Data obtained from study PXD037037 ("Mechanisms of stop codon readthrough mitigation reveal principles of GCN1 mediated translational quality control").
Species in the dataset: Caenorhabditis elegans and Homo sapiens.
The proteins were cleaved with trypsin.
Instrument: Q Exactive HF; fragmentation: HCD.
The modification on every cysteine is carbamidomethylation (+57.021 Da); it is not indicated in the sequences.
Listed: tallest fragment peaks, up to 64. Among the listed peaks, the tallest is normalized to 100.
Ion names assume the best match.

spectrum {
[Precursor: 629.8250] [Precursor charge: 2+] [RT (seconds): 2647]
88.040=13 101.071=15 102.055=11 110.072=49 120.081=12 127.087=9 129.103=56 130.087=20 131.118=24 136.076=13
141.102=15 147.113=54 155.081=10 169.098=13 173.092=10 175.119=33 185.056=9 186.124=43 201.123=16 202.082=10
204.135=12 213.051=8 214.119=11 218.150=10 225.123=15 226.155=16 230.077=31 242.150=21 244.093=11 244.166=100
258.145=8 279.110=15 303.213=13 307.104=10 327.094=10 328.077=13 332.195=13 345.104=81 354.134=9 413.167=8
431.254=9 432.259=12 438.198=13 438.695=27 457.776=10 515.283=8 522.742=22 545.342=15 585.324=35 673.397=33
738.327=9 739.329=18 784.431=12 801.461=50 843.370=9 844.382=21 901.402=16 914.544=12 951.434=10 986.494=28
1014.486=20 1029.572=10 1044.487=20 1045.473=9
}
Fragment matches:
a1: 88.040
imm Q: 101.071
imm E: 102.055
y1-H2O: 129.103
y1-NH3: 130.087
y1: 147.113
a2: 202.082
b2-NH3: 213.051
b2: 230.077
y2: 303.213
b3-H2O: 327.094
b3-NH3: 328.077
b3: 345.104
y3: 432.259
y7^2: 457.776
y8^2: 515.283
y4: 545.342
y5: 673.397
y6-NH3: 784.431
y6: 801.461
y7: 914.544
y8: 1029.572
Top hit: DNDIQQLERK
Est. probability: 99%
Other candidates: nothing close
Chemical formula: C51H87N17O20 | Bonds covered: 8 of 9 | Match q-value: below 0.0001 | Measured neutral mass: 1257.635 Da | Order taken from the database: D1-N2